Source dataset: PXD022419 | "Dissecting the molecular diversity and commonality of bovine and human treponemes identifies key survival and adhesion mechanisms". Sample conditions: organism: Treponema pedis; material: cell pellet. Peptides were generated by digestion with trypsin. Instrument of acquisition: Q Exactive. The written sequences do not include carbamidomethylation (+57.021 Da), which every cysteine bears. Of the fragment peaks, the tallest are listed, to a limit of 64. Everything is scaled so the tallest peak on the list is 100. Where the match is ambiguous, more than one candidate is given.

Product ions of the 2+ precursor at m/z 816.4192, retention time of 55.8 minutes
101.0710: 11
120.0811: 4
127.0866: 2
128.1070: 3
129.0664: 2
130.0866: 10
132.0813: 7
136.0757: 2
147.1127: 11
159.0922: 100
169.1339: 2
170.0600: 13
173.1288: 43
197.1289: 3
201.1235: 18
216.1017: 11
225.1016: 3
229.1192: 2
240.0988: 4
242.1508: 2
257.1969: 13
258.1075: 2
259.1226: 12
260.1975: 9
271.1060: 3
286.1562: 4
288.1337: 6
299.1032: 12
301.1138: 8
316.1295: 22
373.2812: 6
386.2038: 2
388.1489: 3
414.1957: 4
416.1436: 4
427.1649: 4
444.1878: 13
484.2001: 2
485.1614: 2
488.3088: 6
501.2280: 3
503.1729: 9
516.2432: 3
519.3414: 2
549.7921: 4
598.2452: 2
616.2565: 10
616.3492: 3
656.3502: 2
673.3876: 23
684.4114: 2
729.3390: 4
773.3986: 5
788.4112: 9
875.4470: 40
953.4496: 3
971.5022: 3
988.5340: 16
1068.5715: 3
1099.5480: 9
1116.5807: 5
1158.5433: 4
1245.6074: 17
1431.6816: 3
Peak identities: y1 at 147.1127; y2 at 260.1975; y3 at 373.2812; y4 at 488.3088; y6 at 673.3876; y7 at 788.4112; y8 at 875.4470; y9 at 988.5340; y10 at 1116.5807; b2 at 201.1235; b4 at 516.2432; y1-NH3 at 130.0866; y7-NH3^2 at 386.2038; y9-NH3 at 971.5022; y10-NH3 at 1099.5480; y10-H2O^2 at 549.7921; a2 at 173.1288; internal DI at 229.1192; internal EQ-H2O at 240.0988; internal QL at 242.1508; internal EQ at 258.1075; internal VW at 286.1562; internal WE-CO at 288.1337; internal DGQ at 301.1138; internal WE at 316.1295; internal SDGQ at 388.1489; internal GQDI at 414.1957; internal DGQD at 416.1436; internal WEQ at 444.1878; imm Q at 101.0710; imm W at 159.0922
Proposed peptides: {"TVWEQLSDGQDIIK": "99%"}
Elemental formula: C72H114N18O25 | Precursor mass error: +2.2 ppm | Cleavages seen: 10 of 13 | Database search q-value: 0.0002 | From protein: Energy-dependent translational throttle protein EttA (ettA, S5ZVB3) | Residues the ladder does not order: T1-V2, W3-E4, G9-Q10